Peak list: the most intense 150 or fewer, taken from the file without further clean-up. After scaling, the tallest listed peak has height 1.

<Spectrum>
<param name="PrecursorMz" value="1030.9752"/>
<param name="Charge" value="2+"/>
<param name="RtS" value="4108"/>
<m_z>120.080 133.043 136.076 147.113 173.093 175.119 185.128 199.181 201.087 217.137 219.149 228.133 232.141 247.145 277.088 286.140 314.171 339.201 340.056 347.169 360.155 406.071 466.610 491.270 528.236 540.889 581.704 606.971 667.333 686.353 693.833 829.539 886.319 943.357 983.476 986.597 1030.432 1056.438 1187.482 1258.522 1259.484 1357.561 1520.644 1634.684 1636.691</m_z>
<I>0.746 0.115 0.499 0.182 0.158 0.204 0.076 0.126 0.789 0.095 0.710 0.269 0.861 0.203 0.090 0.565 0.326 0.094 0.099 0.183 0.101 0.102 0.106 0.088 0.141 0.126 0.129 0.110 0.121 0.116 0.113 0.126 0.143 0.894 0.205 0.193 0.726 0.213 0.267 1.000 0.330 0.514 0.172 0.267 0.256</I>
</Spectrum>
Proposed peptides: {"EAIINYVAMLGC[Carbamidomethyl]SYEDGR": 0.99}
Formula: C88H137N23O30S2
Theoretical neutral mass: 2059.9343 Da
Precursor error: +0.7 ppm
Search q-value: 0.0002
Protein match: Glutamate--tRNA ligase (gltX, S5ZYS3)
Protein positions: 272-289
Neutral mass: 2059.936 Da
Order taken from the database: E1-A2, C12-E15
Ions assigned: y1 +R = 175.12; y2 +G = 232.14; y3 +D = 347.17; y7 = 886.32; y8 +G = 943.36; y9 +L = 1056.44; y10 +M = 1187.48; y11 +A = 1258.52; y12 +V = 1357.56; y13 +Y = 1520.64; y14 +N = 1634.68; b2 +EA = 201.09; b3 +I = 314.17; b6-H2O = 686.35; a2 = 173.09; internal-AI = 185.13; internal-IN = 228.13; C(cam) immonium = 133.04; Y immonium = 136.08

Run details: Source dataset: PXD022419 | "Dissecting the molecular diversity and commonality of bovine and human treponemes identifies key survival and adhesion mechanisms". The sample: organism: Treponema pedis; material: cell pellet. Digested with trypsin. Instrument of acquisition: Q Exactive.